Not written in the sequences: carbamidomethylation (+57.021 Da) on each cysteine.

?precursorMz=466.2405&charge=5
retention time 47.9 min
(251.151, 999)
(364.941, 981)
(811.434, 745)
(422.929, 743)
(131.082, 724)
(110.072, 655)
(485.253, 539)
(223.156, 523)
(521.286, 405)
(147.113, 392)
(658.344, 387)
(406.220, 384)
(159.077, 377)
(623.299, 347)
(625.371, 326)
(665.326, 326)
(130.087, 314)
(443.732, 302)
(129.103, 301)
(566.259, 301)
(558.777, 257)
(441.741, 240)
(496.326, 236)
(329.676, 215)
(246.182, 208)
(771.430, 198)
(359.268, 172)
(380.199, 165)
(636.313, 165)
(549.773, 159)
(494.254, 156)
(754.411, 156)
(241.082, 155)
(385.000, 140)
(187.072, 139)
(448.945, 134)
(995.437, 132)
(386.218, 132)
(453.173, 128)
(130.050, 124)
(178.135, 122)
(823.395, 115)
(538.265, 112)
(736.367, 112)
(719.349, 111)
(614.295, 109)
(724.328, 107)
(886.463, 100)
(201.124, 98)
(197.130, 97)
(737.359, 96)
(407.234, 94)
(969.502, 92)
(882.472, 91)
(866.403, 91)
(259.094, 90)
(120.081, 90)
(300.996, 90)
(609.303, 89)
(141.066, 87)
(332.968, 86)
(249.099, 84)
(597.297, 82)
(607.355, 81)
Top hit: HLGVNHIDTEELSAGEEHLVK (0.99)
Modified residues: none
Chemical formula: C100H159N29O35
Share of listed intensity explained: 70%
Cleavages seen: 17 of 20
Residues the ladder does not order: H1-L2, G3-N5
Annotation: b2 = 251.151, y7 = 811.434, internal SA-CO = 131.082, H immonium = 110.072, y9++ = 485.253, a2 = 223.156, b5 = 521.286, y1 = 147.113, b6 = 658.344, y7++ = 406.220, internal SA = 159.077, b11++ = 623.299, y5 = 625.371, y1-NH3 = 130.087, b8++ = 443.732, y1-H2O = 129.103, b10++ = 558.777, y8++ = 441.741, y4 = 496.326, b6++ = 329.676, y2 = 246.182, b7 = 771.430, y3 = 359.268, b10-H2O++ = 549.773, b9++ = 494.254, y6 = 754.411, internal EE-H2O = 241.082, internal GE = 187.072, b7++ = 386.218, internal GEEH = 453.173, b11-H2O++ = 614.295, b8 = 886.463, internal LS = 201.124, y9 = 969.502, y8 = 882.472, internal EE = 259.094, internal SA-H2O = 141.066, y5-H2O = 607.355

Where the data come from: The sample under study is from Homo sapiens. The technique used to fragment the peptides was HCD.